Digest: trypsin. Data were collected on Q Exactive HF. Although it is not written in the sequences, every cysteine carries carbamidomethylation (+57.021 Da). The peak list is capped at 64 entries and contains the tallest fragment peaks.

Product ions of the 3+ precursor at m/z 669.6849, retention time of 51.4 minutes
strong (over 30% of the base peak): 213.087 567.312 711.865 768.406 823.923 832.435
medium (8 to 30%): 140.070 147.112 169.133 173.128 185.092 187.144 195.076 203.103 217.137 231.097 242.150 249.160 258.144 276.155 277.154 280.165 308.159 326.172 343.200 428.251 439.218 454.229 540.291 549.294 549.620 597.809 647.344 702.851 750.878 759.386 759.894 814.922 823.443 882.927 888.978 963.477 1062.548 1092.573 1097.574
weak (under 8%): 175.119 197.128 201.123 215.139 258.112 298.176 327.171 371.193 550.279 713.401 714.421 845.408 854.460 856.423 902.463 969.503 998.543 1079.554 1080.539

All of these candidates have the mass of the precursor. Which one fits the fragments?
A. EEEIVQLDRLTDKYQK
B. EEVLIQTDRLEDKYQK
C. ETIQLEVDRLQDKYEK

The answer is ETIQLEVDRLQDKYEK, option C. The b and y ion matches total 1 for A, 3 for B and 12 for C.

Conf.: 99%
Peak identities: y1 (147.112), int TI-CO (187.144), int TI-H2O (197.128), a2 (203.103), b2-H2O (213.087), int TI (215.139), b2 (231.097), int IQ (242.150), y2-H2O (258.144), y2 (276.155), b3-H2O (326.172), int QLE (371.193), y3 (439.218), b4-H2O (454.229), y8 2+ (540.291), y4 (567.312), y9 2+ (597.809), y10 2+ (647.344), y11 2+ (711.865), y12-NH3 2+ (759.894), y12 2+ (768.406), y13-NH3 2+ (823.923), y13 2+ (832.435), y14 2+ (888.978), y8-NH3 (1062.548)